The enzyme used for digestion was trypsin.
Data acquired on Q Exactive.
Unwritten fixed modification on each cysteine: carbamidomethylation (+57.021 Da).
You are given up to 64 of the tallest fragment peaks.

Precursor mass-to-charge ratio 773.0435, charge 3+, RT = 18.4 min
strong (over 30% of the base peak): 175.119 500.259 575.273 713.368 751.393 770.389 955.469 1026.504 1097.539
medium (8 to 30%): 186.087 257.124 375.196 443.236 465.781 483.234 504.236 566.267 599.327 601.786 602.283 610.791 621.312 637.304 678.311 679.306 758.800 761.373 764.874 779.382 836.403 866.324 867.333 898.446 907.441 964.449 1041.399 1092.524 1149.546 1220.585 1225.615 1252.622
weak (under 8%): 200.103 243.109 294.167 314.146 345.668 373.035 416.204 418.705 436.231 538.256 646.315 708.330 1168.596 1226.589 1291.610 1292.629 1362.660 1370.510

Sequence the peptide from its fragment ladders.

Charge 3+ and m/z 773.0435 put the neutral mass of the precursor at 2316.109 Da.

The y ladder begins at 19.018 (water plus a proton) and is read from the C-terminus:
y1 175.119: +156.101 = R
y ion 443.236: +268.117 = maybe H + M; order not shown
y ion 500.259: +57.023 = G
y ion 599.327: +99.068 = V
y ion 713.368: +114.041 = perhaps N, or G + G
y ion 770.389: +57.021 = G
y ion 898.446: +128.057 = Q
y ion 955.469: +57.023 = G
y ion 1026.504: +71.035 = A
y ion 1097.539: +71.035 = A
y ion 1225.615: +128.076 = maybe K, or Q, or A + G; order not shown
Subtracting the last y ion from MH+: 1091.50 = an open gap

b ions read from the N-terminal end; the starting point is a proton (1.007):
b ion 436.231: +435.224 = an open gap
b ion 621.312: +185.081 = maybe A + N, or G + Q; order not shown
b ion 708.330: +87.018 = S
b ion 779.382: +71.052 = A
b ion 836.403: +57.021 = G
b ion 907.441: +71.038 = A
b ion 964.449: +57.008 = G
b ion 1092.524: +128.075 = Q
b ion 1149.546: +57.022 = G
b ion 1220.585: +71.039 = A
b ion 1291.610: +71.025 = A
b ion 1362.660: +71.050 = A

The steps fix (435.224 Da)(185.081 Da)SAGAGQGAAAGQG(114.041 Da)VG(268.117 Da)R, where a mass stands for residues that they leave open.

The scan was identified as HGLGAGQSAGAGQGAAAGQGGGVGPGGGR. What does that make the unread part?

The gap of 435.224 is HGLGA, calculated 435.223.
The gap of 185.081 is GQ, calculated 185.080.
The gap of 114.041 is GG, calculated 114.043.
The gap of 268.117 is PGGG, calculated 268.117.
The whole peptide comes to 2316.107 Da, against 2316.109 measured.

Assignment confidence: 99%
Identified fragments:
175.12	y1
186.09	GQ internal
200.10	AGA internal
243.11	GQG internal
257.12	AGQ internal
314.15	GAGQ internal
345.67	b8-H2O 2+
418.71	b10 2+
436.23	b5
443.24	y5
483.23	y6-NH3
500.26	y6
538.26	b13-NH3 2+
566.27	b14-H2O 2+
575.27	b14 2+
599.33	y7
601.79	b15-H2O 2+
602.28	b15-NH3 2+
610.79	b15 2+
621.31	b7
637.30	b16-H2O 2+
646.32	b16 2+
708.33	b8
713.37	y9
761.37	b9-H2O
770.39	y10
779.38	b9
836.40	b10
898.45	y11
907.44	b11
955.47	y12
964.45	b12
1026.50	y13
1092.52	b13
1097.54	y14
1149.55	b14
1168.60	y15
1220.59	b15
1225.62	y16
1291.61	b16
1362.66	b17